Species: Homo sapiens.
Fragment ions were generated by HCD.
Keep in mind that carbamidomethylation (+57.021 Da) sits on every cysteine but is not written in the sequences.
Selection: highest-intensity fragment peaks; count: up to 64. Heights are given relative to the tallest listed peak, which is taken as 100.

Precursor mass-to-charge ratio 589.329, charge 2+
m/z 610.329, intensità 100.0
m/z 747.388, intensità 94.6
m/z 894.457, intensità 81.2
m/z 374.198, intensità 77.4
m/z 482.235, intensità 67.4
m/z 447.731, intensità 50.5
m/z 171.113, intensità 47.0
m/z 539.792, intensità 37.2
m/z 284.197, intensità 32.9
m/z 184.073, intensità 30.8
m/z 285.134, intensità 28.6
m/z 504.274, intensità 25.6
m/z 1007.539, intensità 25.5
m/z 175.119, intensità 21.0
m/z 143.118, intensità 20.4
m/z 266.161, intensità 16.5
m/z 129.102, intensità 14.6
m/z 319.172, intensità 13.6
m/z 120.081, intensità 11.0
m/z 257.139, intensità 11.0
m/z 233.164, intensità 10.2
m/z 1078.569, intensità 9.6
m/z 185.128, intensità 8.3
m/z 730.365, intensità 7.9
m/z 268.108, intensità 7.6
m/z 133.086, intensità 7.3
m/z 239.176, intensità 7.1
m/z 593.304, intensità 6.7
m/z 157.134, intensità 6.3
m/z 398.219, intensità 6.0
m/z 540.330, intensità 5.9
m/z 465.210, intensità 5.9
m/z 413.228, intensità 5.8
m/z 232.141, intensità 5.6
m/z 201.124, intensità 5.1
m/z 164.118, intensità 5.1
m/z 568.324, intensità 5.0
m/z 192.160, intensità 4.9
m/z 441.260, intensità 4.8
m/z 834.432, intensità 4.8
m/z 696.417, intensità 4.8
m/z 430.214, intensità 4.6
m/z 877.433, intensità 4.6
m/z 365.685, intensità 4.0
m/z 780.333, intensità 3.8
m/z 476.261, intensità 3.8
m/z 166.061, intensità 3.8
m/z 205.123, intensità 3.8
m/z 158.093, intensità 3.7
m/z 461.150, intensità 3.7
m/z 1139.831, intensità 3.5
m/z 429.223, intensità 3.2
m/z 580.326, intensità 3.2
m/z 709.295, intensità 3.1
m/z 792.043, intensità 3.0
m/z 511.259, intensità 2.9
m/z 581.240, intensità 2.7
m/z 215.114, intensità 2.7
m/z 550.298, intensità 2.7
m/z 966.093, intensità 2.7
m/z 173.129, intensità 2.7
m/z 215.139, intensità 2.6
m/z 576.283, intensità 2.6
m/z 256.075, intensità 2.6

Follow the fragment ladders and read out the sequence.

With a charge of 2+, the precursor at m/z 589.329 amounts to 1176.643 Da as a neutral molecule.

Series: y; read from: C-terminus; start: water plus a proton (19.018):
y1 175.119: +156.101 = R
y2 232.141: +57.022 = G
y3 319.172: +87.031 = S
y4 482.235: +163.063 = Y
y5 610.329: +128.094 = K
y6 747.388: +137.059 = H
y7 894.457: +147.069 = F
y8 1007.539: +113.082 = L/I
y9 1078.569: +71.030 = A
Last y ion to whole peptide (MH+): 99.08 = V

Take a proton (1.007) as the start and read the b series from the N-terminus:
b2 171.113: +170.106 = tentatively A + V, or G + L/I, order unknown
b3 284.197: +113.084 = L/I
b5 568.324: +284.127 = tentatively F + H, order unknown
b6 696.417: +128.093 = K

Match: VAIFHKYSGR, calculated mass 1176.640 Da. Note that the steps do not separate L from I.

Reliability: 0.99
Fragment assignments: 610.329 y5, 747.388 y6, 894.457 y7, 374.198 y6++, 482.235 y4, 447.731 y7++, 171.113 b2, 539.792 y9++, 284.197 b3, 285.134 int FH, 504.274 y8++, 1007.539 y8, 175.119 y1, 143.118 a2, 266.161 int HK, 319.172 y3, 120.081 Imm-F, 257.139 int FH-CO, 1078.569 y9, 185.128 int AI, 730.365 y6-NH3, 593.304 y5-NH3, 157.134 int AI-CO, 398.219 int IFH, 540.330 a5, 465.210 y4-NH3, 413.228 int FHK, 232.141 y2, 568.324 b5, 696.417 b6, 877.433 y7-NH3, 365.685 y6-NH3++, 158.093 y1-NH3, 429.223 int HKY, 580.326 prec-H2O++, 215.114 y2-NH3